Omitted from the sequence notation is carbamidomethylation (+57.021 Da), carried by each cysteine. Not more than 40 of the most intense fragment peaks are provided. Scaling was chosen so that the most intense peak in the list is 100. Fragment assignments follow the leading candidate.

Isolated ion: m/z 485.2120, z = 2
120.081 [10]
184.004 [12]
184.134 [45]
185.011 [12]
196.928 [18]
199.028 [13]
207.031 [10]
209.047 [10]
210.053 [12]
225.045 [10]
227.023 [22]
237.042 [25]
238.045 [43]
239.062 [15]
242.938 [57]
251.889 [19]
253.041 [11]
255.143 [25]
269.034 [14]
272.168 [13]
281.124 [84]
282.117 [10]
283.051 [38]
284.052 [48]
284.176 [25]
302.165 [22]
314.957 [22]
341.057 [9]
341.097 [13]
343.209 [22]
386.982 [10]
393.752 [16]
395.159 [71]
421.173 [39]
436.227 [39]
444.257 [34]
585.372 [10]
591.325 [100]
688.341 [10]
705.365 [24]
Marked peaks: 272.17 [y(2)+ +PR], 343.21 [y(3)+ +A], 444.26 [y(4)+ +T], 591.33 [y(5)+ +F], 705.37 [y(6)+ +N], 255.14 [y(2)-NH3+], 688.34 [y(6)-NH3+], 281.12 [b(3)-H3PO4+], 436.23 [parent-H3PO4++], 120.08 [imm(F)]
Peptide: S[+79.9663]PNFTAPR
Estimated confidence: 99%
Error: -2.3 ppm
Backbone bonds with an ion: 5 of 7
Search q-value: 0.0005
Neutral mass: 968.409 Da
Residues whose order the peaks leave open: S1-P2, P7-R8

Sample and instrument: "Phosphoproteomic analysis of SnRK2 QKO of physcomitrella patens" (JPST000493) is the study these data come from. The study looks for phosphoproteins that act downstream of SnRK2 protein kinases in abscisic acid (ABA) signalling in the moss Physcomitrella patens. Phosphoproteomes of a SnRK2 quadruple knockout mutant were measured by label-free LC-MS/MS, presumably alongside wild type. Enzyme: trypsin. Note that the instrument was TripleTOF 5600.